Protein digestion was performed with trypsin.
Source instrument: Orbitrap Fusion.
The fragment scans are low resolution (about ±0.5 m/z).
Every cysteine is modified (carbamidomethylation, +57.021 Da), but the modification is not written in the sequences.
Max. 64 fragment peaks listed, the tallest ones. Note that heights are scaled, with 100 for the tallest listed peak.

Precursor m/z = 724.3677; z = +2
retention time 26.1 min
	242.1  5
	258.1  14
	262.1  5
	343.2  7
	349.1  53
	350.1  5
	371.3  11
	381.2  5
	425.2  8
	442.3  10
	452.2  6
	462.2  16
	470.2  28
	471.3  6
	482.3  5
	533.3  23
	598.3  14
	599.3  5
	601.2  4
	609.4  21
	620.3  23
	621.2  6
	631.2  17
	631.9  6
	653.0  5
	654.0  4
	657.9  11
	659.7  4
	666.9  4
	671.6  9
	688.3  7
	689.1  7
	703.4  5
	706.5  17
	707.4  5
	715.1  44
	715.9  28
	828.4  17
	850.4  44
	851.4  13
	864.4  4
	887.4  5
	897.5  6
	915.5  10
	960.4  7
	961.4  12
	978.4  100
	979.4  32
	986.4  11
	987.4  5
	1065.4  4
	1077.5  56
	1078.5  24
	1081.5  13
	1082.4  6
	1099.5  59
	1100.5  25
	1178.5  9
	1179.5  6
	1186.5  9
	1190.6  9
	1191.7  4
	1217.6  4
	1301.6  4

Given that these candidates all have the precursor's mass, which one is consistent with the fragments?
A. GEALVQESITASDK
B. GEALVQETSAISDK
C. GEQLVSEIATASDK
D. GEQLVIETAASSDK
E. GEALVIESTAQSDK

Selected: B, GEALVQETSAISDK.

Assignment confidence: 0.99
Labelled peaks:
b(3): 258.1
y(2): 262.1
a(4): 343.2
y(3): 349.1
y(3) 13C: 350.1
b(4): 371.3
a(5): 442.3
b(5)-H2O: 452.2
y(4): 462.2
b(5): 470.2
b(5) 13C: 471.3
y(5): 533.3
b(6): 598.3
b(6) 13C: 599.3
y(6): 620.3
y(6) 13C: 621.2
y(12)++: 631.2
y(7)-H2O: 703.4
parent-H2O++: 715.1
b(8): 828.4
y(8): 850.4
y(8) 13C: 851.4
a(9): 887.4
b(9)-H2O: 897.5
b(9): 915.5
y(9)-H2O: 960.4
y(9)-NH3: 961.4
y(9): 978.4
y(9) 13C: 979.4
b(10): 986.4
b(10) 13C: 987.4
y(10): 1077.5
y(10) 13C: 1078.5
b(11)-H2O: 1081.5
b(11): 1099.5
b(11) 13C: 1100.5
b(12): 1186.5
y(11): 1190.6
y(11) 13C: 1191.7
b(13): 1301.6